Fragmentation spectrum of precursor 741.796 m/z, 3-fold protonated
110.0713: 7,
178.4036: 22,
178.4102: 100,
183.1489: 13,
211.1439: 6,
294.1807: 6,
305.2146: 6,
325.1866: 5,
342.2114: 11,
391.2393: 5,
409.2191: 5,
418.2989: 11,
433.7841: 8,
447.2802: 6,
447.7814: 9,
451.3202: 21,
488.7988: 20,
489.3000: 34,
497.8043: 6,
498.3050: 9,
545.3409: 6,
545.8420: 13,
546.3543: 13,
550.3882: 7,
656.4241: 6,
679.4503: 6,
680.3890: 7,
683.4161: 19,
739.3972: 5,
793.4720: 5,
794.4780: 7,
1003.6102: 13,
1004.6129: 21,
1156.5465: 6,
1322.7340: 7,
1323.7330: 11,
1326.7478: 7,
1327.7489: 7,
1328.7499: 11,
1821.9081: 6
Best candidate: [TMTpro]-LQHPLTILPIDQVK[TMTpro] (99%)
Mods: a TMTpro tag on the N-terminus and a TMTpro tag on K14
Theoretical neutral mass: 2222.3648 Da
Bond coverage: 9 of 13
From protein: Protein sprouty homolog 4 (SPRY4, Q9C004)
Protein positions: 31-44
Labelled peaks: 451.32 y1; 550.39 y2; 793.47 y4; 1003.61 y6; 418.30 b1; 546.35 b2; 683.42 b3; 342.21 b3++; 447.28 b5++; 497.80 b6++; 488.80 b6-H2O++; 545.34 b7-H2O++; 110.07 immonium H; 305.21 cleaved tag

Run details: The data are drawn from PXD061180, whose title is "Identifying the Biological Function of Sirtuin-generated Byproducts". Sample origin: Homo sapiens. Conditions of this sample: strain: HCT116; material: cell lysate; extract: soluble fraction after 48-58 °C heat gradient; multiplexed treatments: water control, O-acetyl-ADP-ribose, ADP-ribose, nicotinamide, NAD, AMP (1 mM each). The protein sample was treated with trypsin for digestion. Run on Orbitrap Fusion Lumos, fragmented with HCD.